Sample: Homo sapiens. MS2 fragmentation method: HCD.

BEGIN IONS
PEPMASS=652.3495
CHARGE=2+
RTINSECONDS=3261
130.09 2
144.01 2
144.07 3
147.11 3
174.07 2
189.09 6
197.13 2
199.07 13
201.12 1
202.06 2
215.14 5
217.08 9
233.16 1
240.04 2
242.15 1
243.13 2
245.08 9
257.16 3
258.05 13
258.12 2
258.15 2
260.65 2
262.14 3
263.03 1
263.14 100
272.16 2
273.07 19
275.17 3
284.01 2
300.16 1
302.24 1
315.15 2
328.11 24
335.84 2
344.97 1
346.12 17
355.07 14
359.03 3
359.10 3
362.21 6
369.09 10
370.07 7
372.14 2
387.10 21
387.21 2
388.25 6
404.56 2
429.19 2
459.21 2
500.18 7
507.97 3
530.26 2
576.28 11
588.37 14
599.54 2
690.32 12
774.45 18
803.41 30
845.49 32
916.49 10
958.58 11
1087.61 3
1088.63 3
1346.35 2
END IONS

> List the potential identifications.
DTEIAWSILQK
Match probability: 99%

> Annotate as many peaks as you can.
mz,ion
845.49,y7
328.11,b3-H2O
774.45,y6
346.12,b3
588.37,y5
199.07,b2-H2O
958.58,y8
217.08,b2
189.09,a2
388.25,y3
275.17,y2
257.16,y2-H2O
1087.61,y9
147.11,y1
459.21,b4
130.09,y1-NH3
258.15,y2-NH3
387.21,internal WSI

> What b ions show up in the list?
b2, b3 and b4.

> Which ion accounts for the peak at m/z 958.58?
m/z 958.58 is labelled y8, which refers to the last 8 residues (IAWSILQK), charge 1+.

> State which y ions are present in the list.
y1, y2, y3, y5, y6, y7, y8 and y9.